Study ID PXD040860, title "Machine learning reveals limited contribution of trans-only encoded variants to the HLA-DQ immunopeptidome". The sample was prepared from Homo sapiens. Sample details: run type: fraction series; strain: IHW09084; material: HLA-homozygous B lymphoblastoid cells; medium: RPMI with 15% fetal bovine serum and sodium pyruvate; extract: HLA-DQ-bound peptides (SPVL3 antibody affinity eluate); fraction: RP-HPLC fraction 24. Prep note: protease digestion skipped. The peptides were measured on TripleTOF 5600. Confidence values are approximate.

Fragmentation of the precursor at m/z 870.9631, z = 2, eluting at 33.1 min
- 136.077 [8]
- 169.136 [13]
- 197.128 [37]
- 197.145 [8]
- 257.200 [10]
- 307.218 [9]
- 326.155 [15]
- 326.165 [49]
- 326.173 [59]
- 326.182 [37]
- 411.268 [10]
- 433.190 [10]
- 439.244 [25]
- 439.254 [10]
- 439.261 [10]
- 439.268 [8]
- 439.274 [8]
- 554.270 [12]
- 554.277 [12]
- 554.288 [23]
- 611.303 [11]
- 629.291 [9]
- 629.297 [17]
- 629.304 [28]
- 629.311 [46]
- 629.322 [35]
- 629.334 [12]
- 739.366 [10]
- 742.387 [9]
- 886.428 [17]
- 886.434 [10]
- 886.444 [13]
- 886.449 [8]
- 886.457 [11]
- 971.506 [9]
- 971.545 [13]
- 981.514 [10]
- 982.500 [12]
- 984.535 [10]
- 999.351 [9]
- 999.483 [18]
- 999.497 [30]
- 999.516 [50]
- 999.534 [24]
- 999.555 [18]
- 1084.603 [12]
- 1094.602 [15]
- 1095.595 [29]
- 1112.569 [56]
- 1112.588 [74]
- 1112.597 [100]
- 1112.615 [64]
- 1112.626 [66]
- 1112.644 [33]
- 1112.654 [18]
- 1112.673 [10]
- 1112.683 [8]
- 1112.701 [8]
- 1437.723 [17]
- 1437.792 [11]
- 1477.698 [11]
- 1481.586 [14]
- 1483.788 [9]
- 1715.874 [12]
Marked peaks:
- 307.218: b3-H2O
- 326.173: internal PVE
- 433.190: y4
- 439.254: internal IPVE
- 439.268: b4
- 611.303: y6-H2O
- 629.311: y6
- 739.366: b7
- 742.387: y7
- 886.444: b8
- 981.514: b9-H2O
- 982.500: b9-NH3
- 984.535: y9-H2O
- 999.534: b9
- 1094.602: b10-H2O
- 1095.595: b10-NH3
- 1112.615: b10
- 1437.792: b13
Candidate sequences:
#1 KPVNNADFIIPVEIDG (confidence 90%)
Mods: none | Elemental formula: C79H125N19O25 | Theoretical neutral mass: 1739.9094 Da | Precursor error: +1.3 ppm | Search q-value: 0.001 | Source protein: Carboxy-terminal domain RNA polymerase II polypeptide A small phosphatase 1 (CTDSP1, Q9GZU7) | Protein's organism: Homo sapiens | Observed mass: 1739.912 Da